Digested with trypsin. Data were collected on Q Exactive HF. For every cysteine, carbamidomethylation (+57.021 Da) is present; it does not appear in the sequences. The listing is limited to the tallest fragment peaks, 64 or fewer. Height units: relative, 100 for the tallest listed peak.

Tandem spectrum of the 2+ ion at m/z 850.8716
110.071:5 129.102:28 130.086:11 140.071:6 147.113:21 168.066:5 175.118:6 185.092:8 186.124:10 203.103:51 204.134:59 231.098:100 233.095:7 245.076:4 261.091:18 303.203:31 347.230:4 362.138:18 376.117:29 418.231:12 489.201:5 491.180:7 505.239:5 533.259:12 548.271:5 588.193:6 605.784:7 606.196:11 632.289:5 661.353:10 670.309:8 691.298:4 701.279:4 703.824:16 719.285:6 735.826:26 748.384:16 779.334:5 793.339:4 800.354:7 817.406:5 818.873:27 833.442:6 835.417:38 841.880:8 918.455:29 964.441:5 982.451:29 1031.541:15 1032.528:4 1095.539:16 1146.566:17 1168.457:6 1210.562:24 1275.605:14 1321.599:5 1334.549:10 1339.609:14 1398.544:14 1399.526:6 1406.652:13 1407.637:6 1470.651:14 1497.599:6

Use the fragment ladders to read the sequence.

The precursor sits at m/z 850.8716 with charge 2+, so the neutral mass is 1699.729 Da.

y-ion ladder, read starting at the C-terminus, from H2O plus a proton (19.018):
y1 147.113: +128.095 = K
y2 204.134: +57.021 = G
y3 303.203: +99.069 = V
y4 418.231: +115.028 = D
y5 533.259: +115.028 = D
y6 661.353: +128.094 = K
y7 748.384: +87.031 = S
y8 835.417: +87.033 = S
y9 982.451: +147.034 = M(+15.99)
y10 1095.539: +113.088 = L/I
y11 1210.562: +115.023 = D
y12 1339.609: +129.047 = E
y13 1470.651: +131.042 = M
How far from the last y ion to MH+? 230.08 = perhaps E + T (order unknown)

b series, N-terminal residue first, counted from a proton (1.007):
b2 231.098: +230.091 = perhaps E + T, or M + V (order unknown)
b3 362.138: +131.040 = M
b4 491.180: +129.042 = E
b6 719.285: +228.105 = perhaps D + L/I, or E + V, or M + P, or N + N (order unknown)
b? 1398.544: +679.259 = a gap, not read here
b? 1497.599: +99.055 = V
From the last b ion to the whole peptide (MH+, less water): 185.13 = perhaps G + K (order unknown)

That gives [gap 230.091]MEDLM(ox)SSKDDVGK; these steps do not settle the rest. Read L as L or I.

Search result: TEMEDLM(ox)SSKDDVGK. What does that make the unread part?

230.091 = TE (calculated 230.090)
Whole peptide: calculated 1699.728 Da, measured 1699.729.

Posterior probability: 99%
What each peak is: {"y1-H2O+": 129.102, "y1-NH3+": 130.086, "y1+": 147.113, "y2-H2O+": 186.124, "a2+": 203.103, "y2+": 204.134, "b2+": 231.098, "internal EM-CO": 233.095, "internal ED": 245.076, "internal EM": 261.091, "y3+": 303.203, "b3+": 362.138, "internal MED": 376.117, "y4+": 418.231, "internal MEDL": 489.201, "b4+": 491.180, "y5+": 533.259, "y10++": 548.271, "b5-H2O+": 588.193, "y11++": 605.784, "y6+": 661.353, "y12++": 670.309, "a6+": 691.298, "b6-H2O+": 701.279, "y13-CH4SO++": 703.824, "b6+": 719.285, "y13++": 735.826, "y7+": 748.384, "y14++": 800.354, "y8-H2O+": 817.406, "precursor-CH4SO++": 818.873, "y8+": 835.417, "y9-CH4SO+": 918.455, "y9-H2O+": 964.441, "y9+": 982.451, "y10-CH4SO+": 1031.541, "y10+": 1095.539, "y11-CH4SO+": 1146.566, "y11+": 1210.562, "y12-CH4SO+": 1275.605, "y12-H2O+": 1321.599, "b12-CH4SO+": 1334.549, "y12+": 1339.609, "b12+": 1398.544, "y13-CH4SO+": 1406.652, "y13+": 1470.651, "b13+": 1497.599}